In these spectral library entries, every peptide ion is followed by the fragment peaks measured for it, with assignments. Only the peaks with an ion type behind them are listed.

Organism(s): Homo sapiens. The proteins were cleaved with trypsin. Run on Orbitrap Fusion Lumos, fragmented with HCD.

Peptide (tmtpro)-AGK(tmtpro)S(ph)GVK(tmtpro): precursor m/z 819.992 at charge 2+
305.214	20	tag ion
348.256	6	a1
376.251	13	b1
451.320	27	y1
607.410	16	y3
676.431	7	y4-98
771.003	100	prec-98^2+
837.575	4	a3
865.575	9	b3
934.596	17	b4-98
1090.687	7	b6-98
1165.754	9	y6-98
Chance of being right: 99%

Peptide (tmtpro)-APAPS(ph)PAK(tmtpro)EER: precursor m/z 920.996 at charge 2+
175.119	21	y1
304.161	12	y2
305.214	35	tag ion
348.257	42	a1
376.252	100	b1
433.204	6	y3
516.347	7	a3
517.302	6	y6^2+
517.804	7	y6^2+ iso1
544.342	30	b3
600.338	5	y8-98^2+
684.382	6	y10-98^2+
710.416	10	b5-98
859.487	5	int(PAK(tmtpro)EE)
865.506	6	y4
1033.596	48	y6
1034.599	58	y6 iso1
1199.669	16	y8-98
1367.760	20	y10-98
Chance of being right: 99%